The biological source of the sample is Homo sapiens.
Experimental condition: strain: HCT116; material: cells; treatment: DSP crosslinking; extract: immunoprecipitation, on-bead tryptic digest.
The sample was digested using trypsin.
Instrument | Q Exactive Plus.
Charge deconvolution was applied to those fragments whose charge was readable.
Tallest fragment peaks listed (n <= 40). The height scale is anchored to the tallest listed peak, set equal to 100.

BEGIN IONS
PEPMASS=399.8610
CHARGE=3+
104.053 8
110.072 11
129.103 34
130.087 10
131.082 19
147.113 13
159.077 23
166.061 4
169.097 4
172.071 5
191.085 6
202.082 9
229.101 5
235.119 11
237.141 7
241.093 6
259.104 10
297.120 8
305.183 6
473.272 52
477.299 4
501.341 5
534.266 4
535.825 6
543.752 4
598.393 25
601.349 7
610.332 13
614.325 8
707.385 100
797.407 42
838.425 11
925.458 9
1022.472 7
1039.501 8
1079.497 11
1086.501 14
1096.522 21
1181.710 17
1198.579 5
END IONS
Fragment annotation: y1 +K = 147.113; y3 +TG = 305.183; y5 +PA = 473.272; y5++ = 237.141; y6 +H = 610.332; y7 +P = 707.385; y8 +M = 838.425; y9 +S = 925.458; y10 +N = 1039.501; y11 +G = 1096.522; b2 +TG = 159.077; y1-H2O = 129.103; y1-NH3 = 130.087; y10-NH3 = 1022.472; y11-NH3 = 1079.497; a2 = 131.082; int(PA) = 169.097; int(GN) = 172.071; int(NS) = 202.082; int(MP) = 229.101; int(PH) = 235.119; int(GNS-H2O) = 241.093; int(GNS) = 259.104; immonium M = 104.053; immonium H = 110.072
Leading candidate: TGNSMPHPATGK
P(correct): 99%
Formula: C49H80N16O17S; Calculated monoisotopic mass: 1196.5608 Da; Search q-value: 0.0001; Organism: Homo sapiens